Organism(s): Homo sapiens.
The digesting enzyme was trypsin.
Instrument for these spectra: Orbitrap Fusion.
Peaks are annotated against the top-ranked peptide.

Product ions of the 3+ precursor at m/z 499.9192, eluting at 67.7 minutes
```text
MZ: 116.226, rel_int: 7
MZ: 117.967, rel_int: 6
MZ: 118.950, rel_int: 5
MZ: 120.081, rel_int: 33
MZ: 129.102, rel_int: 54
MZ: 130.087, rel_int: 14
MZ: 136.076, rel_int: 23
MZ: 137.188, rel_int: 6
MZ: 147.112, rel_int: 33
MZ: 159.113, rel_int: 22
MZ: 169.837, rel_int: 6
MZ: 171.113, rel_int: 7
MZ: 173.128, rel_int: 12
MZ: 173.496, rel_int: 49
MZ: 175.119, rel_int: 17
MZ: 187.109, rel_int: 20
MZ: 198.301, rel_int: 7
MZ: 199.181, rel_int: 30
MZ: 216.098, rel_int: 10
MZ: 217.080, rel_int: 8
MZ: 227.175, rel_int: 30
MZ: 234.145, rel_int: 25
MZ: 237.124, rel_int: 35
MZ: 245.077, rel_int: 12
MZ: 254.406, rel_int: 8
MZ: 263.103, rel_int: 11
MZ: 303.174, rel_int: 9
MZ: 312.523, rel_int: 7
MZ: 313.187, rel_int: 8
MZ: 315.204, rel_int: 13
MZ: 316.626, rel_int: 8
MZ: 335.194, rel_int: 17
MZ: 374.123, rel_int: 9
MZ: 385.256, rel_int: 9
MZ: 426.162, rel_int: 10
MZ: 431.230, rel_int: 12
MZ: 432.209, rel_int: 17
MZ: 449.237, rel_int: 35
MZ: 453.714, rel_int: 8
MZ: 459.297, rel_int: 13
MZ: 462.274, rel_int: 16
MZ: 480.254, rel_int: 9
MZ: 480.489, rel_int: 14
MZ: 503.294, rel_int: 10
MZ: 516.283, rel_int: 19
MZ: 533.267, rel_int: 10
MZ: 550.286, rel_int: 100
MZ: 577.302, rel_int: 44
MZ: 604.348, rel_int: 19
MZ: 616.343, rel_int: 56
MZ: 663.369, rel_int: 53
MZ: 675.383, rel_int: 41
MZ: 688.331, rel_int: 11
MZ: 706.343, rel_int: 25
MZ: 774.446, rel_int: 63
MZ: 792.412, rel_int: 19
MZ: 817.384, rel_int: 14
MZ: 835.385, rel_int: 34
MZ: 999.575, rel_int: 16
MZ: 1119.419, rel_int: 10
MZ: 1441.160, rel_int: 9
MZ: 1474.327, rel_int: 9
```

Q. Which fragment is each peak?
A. Imm-F 120.081, y1-H2O+ 129.102, y1-NH3+ 130.087, y1+ 147.112, internal SV-CO 159.113, internal SV 187.109, internal TN 216.098, y2+ 234.145, internal DE 245.077, internal FD 263.103, b3+ 315.204, y3+ 335.194, internal DEE 374.123, y4-H2O+ 431.230, y4-NH3+ 432.209, y4+ 449.237, b4+ 462.274, y5+ 550.286, b5+ 577.302, y6+ 663.369, b6-H2O+ 688.331, b6+ 706.343, y7+ 792.412, b7-H2O+ 817.384, b7+ 835.385

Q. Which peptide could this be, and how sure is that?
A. KSVFDEELTNTSK
ID confidence: 0.99
Next best: n/a

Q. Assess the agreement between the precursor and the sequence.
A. The calculated m/z is 499.9192, so the error is -0.1 ppm.

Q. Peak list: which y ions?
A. y1, y2, y3, y4, y5, y6 and y7.

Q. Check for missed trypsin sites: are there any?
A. 1 left uncut: after K1.

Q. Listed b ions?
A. b3, b4, b5, b6 and b7.